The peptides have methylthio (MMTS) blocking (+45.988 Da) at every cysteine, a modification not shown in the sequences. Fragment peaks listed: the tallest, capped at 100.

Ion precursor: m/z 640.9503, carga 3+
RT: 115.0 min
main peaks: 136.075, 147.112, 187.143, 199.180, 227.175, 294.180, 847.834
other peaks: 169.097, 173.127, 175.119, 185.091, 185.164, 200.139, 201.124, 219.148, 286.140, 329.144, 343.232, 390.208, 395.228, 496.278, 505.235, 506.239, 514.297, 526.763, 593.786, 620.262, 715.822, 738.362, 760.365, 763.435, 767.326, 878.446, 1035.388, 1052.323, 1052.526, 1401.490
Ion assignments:
  147.11 y1
  294.18 y2
  395.23 y3
  496.28 y4
  593.79 y9(2+)
  715.82 y11(2+)
  847.83 y13(2+)
  227.18 b2
  199.18 a2
Ranking:
#1 LICDEDREEEFTTFK (prob. 99%)
Formula: C82H125N19O30S2
Theoretical neutral mass: 1919.8281 Da
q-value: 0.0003
From protein: Dilute domain-containing protein YPR089W (YPR089W, O13585)
Location: 55-69
Measured neutral mass: 1919.829 Da
Residues the ladder does not order: C3-D4, E5-D6, R7-F11

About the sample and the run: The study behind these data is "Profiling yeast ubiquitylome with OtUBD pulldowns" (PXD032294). The sample material stems from Saccharomyces cerevisiae. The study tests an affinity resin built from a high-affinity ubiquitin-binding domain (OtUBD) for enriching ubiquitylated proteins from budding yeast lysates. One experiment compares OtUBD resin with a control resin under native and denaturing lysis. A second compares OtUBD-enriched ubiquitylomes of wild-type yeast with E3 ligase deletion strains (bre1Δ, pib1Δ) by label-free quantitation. Conditions of this sample: material: whole cell lysate, affinity pulldown eluate; medium: YPD; time: mid-exponential phase. Proteolysis: trypsin. Mass spectrometer: Q Exactive.